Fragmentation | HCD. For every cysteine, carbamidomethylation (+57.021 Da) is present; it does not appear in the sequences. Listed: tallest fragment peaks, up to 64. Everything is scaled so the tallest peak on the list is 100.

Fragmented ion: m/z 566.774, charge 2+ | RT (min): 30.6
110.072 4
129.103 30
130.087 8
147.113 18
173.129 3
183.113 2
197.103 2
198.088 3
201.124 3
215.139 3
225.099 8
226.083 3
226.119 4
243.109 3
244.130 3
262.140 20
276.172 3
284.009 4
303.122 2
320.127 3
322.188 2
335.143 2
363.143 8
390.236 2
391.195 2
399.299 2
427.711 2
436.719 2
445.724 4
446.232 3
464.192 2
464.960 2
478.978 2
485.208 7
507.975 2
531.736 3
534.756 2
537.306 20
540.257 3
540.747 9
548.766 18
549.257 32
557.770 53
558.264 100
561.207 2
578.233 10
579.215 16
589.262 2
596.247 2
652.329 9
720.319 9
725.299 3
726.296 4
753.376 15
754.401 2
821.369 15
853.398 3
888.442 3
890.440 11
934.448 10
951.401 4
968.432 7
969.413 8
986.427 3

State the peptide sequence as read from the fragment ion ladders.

Charge 2+ and m/z 566.774 put the neutral mass of the precursor at 1131.533 Da.

The y ions, taken from the C-terminus, build up from water plus a proton (19.018):
y1 147.113: +128.095 = K
y2 262.140: +115.027 = D
y3 390.236: +128.096 = K
y4 537.306: +147.070 = F
y5 652.329: +115.023 = D
y6 753.376: +101.047 = T
y7 890.440: +137.064 = H
Remainder from the last y ion to MH+: 242.10 = a gap consistent with N + Q

b series, N-terminal residue first, counted from a proton (1.007):
b2 243.109: +242.102 = a gap consistent with N + Q
b 596.247: +353.138 = a stretch of undetermined residues
b 986.427: +390.180 = a stretch of undetermined residues
How far from the last b ion to MH+ minus water? 128.10 = K

Together the steps give [242.102 Da]HTDFKDK, with each open stretch written as its mass.

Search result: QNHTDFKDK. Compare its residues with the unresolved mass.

Gap 242.102 -> QN (242.102)
Whole peptide: calculated 1131.531 Da, measured 1131.533.

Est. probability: 0.99
Marked peaks: {"558.264": "precursor-17(2+)", "557.770": "precursor-18(2+)", "129.103": "y(1)-18", "262.140": "y(2)", "537.306": "y(4)", "147.113": "y(1)", "579.215": "b(5)-17", "753.376": "y(6)", "890.440": "y(7)", "578.233": "b(5)-18", "652.329": "y(5)", "363.143": "b(3)-17", "225.099": "b(2)-18", "130.087": "y(1)-17", "969.413": "b(8)-17", "485.208": "b(8)-17(2+)", "968.432": "b(8)-18", "110.072": "Imm-H", "445.724": "y(7)(2+)", "226.083": "b(2)-17", "853.398": "b(7)-18", "276.172": "internal FK", "725.299": "b(6)-18", "243.109": "b(2)", "244.130": "y(2)-18", "986.427": "b(8)", "436.719": "y(7)-18(2+)", "391.195": "internal DFK", "464.192": "b(4)-17", "596.247": "b(5)", "390.236": "y(3)"}